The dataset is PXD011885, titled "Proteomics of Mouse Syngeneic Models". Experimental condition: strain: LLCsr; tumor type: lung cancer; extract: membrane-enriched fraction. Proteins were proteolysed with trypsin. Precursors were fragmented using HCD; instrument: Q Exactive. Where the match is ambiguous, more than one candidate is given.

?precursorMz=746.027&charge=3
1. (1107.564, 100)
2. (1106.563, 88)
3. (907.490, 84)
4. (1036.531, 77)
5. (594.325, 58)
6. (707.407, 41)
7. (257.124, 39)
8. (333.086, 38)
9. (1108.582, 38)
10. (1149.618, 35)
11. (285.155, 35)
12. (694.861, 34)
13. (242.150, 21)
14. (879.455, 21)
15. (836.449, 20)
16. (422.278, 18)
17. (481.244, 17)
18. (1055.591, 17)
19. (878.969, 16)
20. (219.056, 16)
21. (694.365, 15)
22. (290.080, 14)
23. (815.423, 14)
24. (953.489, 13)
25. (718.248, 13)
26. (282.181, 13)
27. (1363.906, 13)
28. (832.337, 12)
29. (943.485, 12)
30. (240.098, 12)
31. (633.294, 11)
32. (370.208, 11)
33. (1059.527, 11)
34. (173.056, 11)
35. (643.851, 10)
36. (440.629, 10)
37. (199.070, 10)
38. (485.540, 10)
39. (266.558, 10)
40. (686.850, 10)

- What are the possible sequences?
  GDC[Carbamidomethyl]EQQIQQLEAELGDFKK (99%)

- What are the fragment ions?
  - b2, 173.056
- QI internal, 242.150
- QQ internal, 257.124
- C[Carbamidomethyl]E internal, 290.080
- b3, 333.086
- QQI internal, 370.208
- y3, 422.278
- y5, 594.325
- y12-H2O++, 694.365
- y12-NH3++, 694.861
- y6, 707.407
- b6, 718.248
- y14-NH3++, 815.423
- y7, 836.449
- y15-H2O++, 878.969
- y15-NH3++, 879.455
- y8, 907.490
- y16-H2O++, 943.485
- y9, 1036.531
- y10, 1149.618

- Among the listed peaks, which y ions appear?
  y3, y5, y6, y7, y8, y9 and y10.

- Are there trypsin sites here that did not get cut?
  1 in total, after K18.